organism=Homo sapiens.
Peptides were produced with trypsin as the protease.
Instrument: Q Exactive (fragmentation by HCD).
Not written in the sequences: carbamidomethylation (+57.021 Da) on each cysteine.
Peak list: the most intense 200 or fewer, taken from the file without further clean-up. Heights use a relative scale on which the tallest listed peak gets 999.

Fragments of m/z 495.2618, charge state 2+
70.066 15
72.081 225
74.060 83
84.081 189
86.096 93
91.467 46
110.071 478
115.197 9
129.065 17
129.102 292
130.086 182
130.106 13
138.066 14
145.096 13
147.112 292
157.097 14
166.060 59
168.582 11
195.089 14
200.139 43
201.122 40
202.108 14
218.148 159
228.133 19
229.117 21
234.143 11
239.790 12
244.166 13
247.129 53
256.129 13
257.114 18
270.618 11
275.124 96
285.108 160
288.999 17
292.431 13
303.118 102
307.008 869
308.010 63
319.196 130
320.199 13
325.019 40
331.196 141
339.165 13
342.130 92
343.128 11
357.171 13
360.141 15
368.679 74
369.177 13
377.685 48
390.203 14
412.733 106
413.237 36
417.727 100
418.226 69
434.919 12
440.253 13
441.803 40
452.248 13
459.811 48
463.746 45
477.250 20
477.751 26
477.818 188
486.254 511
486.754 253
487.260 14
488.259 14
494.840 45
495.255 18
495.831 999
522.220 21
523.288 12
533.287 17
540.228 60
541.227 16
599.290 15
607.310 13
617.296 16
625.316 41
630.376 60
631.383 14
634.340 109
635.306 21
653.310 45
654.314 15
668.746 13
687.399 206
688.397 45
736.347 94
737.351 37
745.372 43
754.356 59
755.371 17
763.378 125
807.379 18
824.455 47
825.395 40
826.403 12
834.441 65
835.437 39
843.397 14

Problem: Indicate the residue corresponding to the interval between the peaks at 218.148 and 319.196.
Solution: A gap of 101.048 fits threonine (T), residue mass 101.048.

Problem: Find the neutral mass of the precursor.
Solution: Result 988.509 Da; calc: (m/z − 1.00728) × 2.

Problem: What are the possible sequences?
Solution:
#1 (fo)-HHGPTITAK | 90%

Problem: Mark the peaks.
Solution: 70.066 [immonium P]; 74.060 [immonium T]; 84.081 [immonium K-NH3]; 86.096 [immonium L/I]; 110.071 [immonium H]; 129.102 [y1-H2O]; 130.086 [y1-NH3]; 130.106 [y1-H2O isotope]; 138.066 [a1]; 147.112 [y1]; 166.060 [b1]; 195.089 [internal-HG]; 200.139 [y2-H2O]; 201.122 [y2-NH3]; 218.148 [y2]; 256.129 [internal-GPT]; 270.618 [b5-H2O²⁺]; 275.124 [a2]; 285.108 [b2-H2O]; 303.118 [b2]; 319.196 [y3]; 320.199 [y3 isotope]; 342.130 [b3-H2O]; 360.141 [b3]; 377.685 [b7-H2O²⁺]; 412.733 [y8²⁺]; 413.237 [internal-PTIT]; 486.254 [parent-H2O²⁺]; 486.754 [parent-H2O²⁺ isotope]; 487.260 [parent-H2O²⁺ 2nd isotope]; 540.228 [b5-H2O]; 541.227 [b5-H2O isotope]; 630.376 [y6]; 631.383 [y6 isotope]; 653.310 [b6-H2O]; 654.314 [b6-H2O isotope]; 687.399 [y7]; 688.397 [y7 isotope]; 754.356 [b7-H2O]; 824.455 [y8]; 825.395 [b8-H2O]; 826.403 [b8-H2O isotope]

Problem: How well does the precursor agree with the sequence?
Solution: The calculated m/z comes out at 495.2618, for an error of 0.0 ppm.